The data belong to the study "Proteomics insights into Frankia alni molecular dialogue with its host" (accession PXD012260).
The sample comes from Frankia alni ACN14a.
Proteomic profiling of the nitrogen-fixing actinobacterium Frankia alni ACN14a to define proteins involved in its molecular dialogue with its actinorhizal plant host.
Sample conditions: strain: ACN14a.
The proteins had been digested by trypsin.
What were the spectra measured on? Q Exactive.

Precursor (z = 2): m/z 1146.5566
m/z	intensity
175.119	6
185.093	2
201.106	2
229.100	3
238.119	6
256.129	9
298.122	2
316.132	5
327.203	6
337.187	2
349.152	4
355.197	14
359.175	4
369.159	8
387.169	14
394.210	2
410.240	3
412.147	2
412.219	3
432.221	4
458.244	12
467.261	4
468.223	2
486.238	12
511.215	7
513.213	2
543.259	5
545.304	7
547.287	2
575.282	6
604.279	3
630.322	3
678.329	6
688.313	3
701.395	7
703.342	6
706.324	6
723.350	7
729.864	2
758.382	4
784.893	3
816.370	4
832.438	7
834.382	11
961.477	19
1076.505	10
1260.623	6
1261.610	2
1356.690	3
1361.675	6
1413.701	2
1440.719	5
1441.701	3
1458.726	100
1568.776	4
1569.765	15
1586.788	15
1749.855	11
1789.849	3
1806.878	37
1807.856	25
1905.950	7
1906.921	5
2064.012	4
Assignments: 175.119 = y1 +R | 432.221 = y3 +QE | 545.304 = y4 +L | 701.395 = y6 +GV | 832.438 = y7 +M | 961.477 = y8 +E | 1076.505 = y9 +D | 1260.623 = y11 +LA | 1361.675 = y12 +T | 1458.726 = y13 +P | 729.864 = y13 2+ | 1586.788 = y14 +Q | 1749.855 = y15 +Y | 1806.878 = y16 +G | 1905.950 = y17 +V | 2064.012 = y19 +SA | 229.100 = b2 +MP | 316.132 = b3 +S | 387.169 = b4 +A | 486.238 = b5 +V | 543.259 = b6 +G | 706.324 = b7 +Y | 834.382 = b8 +Q | 1440.719 = y13-H2O | 1441.701 = y13-NH3 | 1568.776 = y14-H2O | 1569.765 = y14-NH3 | 784.893 = y14-H2O 2+ | 1789.849 = y16-NH3 | 298.122 = b3-H2O | 369.159 = b4-H2O | 468.223 = b5-H2O | 688.313 = b7-H2O | 816.370 = b8-H2O | 201.106 = a2 | 359.175 = a4 | 458.244 = a5 | 678.329 = a7 | 185.093 = internal-PS | 238.119 = internal-PSA-H2O | 256.129 = internal-PSA | 349.152 = internal-GYQ | 355.197 = internal-PSAV | 412.219 = internal-PSAVG | 575.282 = internal-PSAVGY
Peptide call: MPSAVGYQPTLADEMGVLQER - 99%
PTMs: none; Formula: C98H158N26O33S2; Mass error: +2.6 ppm; Intensity explained: 82%; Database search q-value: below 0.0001; Protein match: ATP synthase subunit beta (atpD, Q0RDB4); Organism: Frankia alni; Order not shown by the fragments: M1-P2, L11-A12, G16-V17, Q19-E20